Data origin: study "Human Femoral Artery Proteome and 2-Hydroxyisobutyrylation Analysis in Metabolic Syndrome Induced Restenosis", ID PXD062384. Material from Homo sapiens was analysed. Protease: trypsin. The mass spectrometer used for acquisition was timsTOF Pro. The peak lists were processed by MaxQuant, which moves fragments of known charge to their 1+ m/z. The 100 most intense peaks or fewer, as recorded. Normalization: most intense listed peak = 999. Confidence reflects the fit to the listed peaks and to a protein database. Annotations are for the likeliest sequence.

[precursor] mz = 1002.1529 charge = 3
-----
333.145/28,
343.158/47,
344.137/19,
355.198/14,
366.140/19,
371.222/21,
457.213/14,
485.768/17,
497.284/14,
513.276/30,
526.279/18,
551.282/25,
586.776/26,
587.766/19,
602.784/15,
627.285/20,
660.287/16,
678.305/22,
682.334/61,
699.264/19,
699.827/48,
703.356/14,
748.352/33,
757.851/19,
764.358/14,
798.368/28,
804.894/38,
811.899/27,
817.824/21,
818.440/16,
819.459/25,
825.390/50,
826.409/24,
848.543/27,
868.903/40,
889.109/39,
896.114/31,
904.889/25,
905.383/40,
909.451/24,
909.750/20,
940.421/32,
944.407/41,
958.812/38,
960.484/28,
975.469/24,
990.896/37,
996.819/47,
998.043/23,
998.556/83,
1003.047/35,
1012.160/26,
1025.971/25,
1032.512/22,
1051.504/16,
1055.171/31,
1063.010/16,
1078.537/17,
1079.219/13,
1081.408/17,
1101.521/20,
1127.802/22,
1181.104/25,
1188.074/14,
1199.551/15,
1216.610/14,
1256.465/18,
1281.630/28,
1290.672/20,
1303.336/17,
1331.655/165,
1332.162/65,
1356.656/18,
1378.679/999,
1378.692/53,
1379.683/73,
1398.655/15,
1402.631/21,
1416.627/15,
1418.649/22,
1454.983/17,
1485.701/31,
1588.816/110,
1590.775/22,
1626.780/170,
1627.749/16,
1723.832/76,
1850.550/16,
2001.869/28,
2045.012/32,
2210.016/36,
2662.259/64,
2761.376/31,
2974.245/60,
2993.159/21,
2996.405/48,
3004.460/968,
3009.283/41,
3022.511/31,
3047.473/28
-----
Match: unidentified